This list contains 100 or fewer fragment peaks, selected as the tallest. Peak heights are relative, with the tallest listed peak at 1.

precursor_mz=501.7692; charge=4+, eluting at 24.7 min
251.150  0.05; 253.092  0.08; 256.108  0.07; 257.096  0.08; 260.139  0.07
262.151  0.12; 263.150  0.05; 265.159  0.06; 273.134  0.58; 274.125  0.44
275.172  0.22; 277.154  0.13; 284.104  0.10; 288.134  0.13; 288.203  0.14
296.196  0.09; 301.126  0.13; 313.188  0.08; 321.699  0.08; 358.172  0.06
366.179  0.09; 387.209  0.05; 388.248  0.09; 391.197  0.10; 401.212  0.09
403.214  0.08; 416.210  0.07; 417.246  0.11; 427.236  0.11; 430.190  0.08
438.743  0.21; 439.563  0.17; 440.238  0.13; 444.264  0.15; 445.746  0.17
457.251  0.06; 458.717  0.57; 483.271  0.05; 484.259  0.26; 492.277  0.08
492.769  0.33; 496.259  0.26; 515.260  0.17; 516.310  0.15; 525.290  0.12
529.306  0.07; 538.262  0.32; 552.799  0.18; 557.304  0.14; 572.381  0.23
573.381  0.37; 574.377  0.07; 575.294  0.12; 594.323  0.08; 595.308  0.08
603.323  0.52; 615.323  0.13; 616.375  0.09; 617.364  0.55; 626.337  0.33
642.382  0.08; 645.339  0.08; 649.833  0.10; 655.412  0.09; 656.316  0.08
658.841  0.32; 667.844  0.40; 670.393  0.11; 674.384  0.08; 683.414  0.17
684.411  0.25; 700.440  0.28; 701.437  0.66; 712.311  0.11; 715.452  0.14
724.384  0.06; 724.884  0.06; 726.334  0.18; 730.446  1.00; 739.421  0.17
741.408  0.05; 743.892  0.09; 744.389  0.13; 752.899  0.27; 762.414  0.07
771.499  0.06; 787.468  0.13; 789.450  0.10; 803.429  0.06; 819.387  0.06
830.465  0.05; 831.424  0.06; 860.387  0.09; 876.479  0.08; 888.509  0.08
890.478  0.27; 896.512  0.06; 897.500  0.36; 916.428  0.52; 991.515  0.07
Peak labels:
mz,ion
603.323,y10^2
667.844,y11^2
626.337,y5
658.841,y11-18^2
752.899,y13^2
496.259,y8^2
438.743,y7^2
552.799,y9^2
739.421,y6
557.304,b6
744.389,y13-17^2
525.290,y4
670.393,b7
401.212,b4
743.892,y13-18^2
366.179,LDH internal
876.479,y7
594.323,y10-18^2
991.515,y8
529.306,a6
724.884,y12^2 isotope
724.384,y12^2
358.172,NSVG internal
263.150,y4^2
Assignment: AKNSVGLETLDHLTHNVR, 0.99
Calculated monoisotopic mass: 2003.0548 Da
Matched intensity: 23%
Cleavages seen: 11 of 17
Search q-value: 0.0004
Measured neutral mass: 2003.048 Da
Specificity: one end was not made by the enzyme
Residues the ladder does not order: A1-S4, H15-R18

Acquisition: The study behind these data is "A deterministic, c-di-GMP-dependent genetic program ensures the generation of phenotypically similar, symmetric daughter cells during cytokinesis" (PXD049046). organism=Myxococcus xanthus. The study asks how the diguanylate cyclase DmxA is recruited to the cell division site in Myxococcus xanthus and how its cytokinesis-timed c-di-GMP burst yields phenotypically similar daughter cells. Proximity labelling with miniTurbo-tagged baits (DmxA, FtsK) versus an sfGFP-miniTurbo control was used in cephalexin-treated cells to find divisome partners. Sample conditions: material: cells; treatment: biotin 100 µM and cephalexin 35 µg/ml; time: 4 h; medium: 1% CTT liquid medium; extract: streptavidin enrichment of biotinylated proteins, on-bead tryptic digest. Protein digestion was performed with trypsin. Recorded with HCD fragmentation (instrument: Orbitrap Exploris 480).